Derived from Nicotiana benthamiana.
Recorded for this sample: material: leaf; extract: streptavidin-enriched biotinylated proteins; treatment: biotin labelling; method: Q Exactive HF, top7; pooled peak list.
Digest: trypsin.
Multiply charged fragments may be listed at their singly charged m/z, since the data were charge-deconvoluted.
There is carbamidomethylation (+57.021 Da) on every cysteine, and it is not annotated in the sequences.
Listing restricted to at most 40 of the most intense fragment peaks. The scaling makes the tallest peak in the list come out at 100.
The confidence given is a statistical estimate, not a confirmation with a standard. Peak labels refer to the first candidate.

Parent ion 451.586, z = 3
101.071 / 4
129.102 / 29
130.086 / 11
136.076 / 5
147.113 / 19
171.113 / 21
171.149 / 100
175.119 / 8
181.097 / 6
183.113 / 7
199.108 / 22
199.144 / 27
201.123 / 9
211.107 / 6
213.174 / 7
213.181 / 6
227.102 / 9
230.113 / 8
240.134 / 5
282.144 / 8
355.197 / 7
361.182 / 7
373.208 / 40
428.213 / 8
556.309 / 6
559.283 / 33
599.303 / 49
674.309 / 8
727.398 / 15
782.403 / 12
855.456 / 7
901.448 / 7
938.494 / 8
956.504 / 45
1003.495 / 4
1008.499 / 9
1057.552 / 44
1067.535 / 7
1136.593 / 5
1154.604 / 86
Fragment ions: 101.071: Imm-Q | 129.102: y(1)-H2O | 130.086: y(1)-NH3 | 147.113: y(1) | 171.113: PT-CO internal | 171.149: a(2) | 181.097: PT-H2O internal | 199.108: PT internal | 199.144: b(2) | 227.102: PE internal | 230.113: TQ internal | 355.197: y(3)-H2O | 373.208: y(3) | 428.213: PTTQ internal | 556.309: PTTQK internal | 599.303: y(5) | 727.398: y(6) | 855.456: y(7) | 938.494: y(8)-H2O | 956.504: y(8) | 1057.552: y(9) | 1136.593: y(10)-H2O | 1154.604: y(10)
Call: VVPTTQKPEPEK
How sure: secure, 99%
Modifications: none
Elemental formula: C60H101N15O20
Calculated mass: 1351.7347 Da
Share of listed intensity explained: 80%
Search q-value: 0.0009
Protein: Exocyst complex component SEC5 (LOC107763887, A0A1S3XDH0)
Location: 159-170
Observed mass: 1351.736 Da
Stretches of unproven order: P8-E9, P10-E11